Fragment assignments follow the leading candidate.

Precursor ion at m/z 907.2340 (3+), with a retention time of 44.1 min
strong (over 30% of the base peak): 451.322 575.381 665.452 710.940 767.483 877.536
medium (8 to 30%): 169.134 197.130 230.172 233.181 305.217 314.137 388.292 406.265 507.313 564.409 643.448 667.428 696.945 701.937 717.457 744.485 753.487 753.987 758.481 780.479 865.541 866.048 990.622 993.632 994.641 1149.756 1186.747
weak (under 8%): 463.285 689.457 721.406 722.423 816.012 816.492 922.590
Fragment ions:
451.322  y(1)
564.409  y(2)
665.452  y(3)
780.479  y(4)
877.536  y(5)
990.622  y(6)
1186.747  y(8)
406.265  b(1)
507.313  b(2)
717.457  b(4)
1149.756  b(5)
575.381  b(5)^2
667.428  b(7)^2
710.940  b(8)^2
767.483  b(9)^2
816.012  b(10)^2
865.541  b(11)^2
701.937  b(8)-H2O^2
758.481  b(9)-H2O^2
689.457  a(4)
169.134  int(PV-CO)
197.130  int(PV)
314.137  int(PDT)
643.448  int(PLK[+304.2071])
305.217  whole tag
866.048  b(11)^2 M+1
Plausible peptides:
1. [+304.2071]-TTPLK[+304.2071]PSSLPVIPDTIK[+304.2071] (prob. 99%)
Mass error: +3.1 ppm | Explained intensity: 77% | Bonds covered: 14 of 16 | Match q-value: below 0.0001 | From protein: E3 ubiquitin-protein ligase HUWE1 (Huwe1, Q7TMY8) | Organism: Mus musculus | Order not shown by the fragments: P3-L4, P6-S7

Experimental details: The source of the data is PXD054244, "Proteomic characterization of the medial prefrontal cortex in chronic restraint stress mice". Derived from Mus musculus. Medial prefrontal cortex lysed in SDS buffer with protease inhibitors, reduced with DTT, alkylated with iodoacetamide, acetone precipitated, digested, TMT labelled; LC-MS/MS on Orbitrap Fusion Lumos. Sample details: material: medial prefrontal cortex. Protein digestion was performed with trypsin. The spectra were recorded on Orbitrap Fusion Lumos.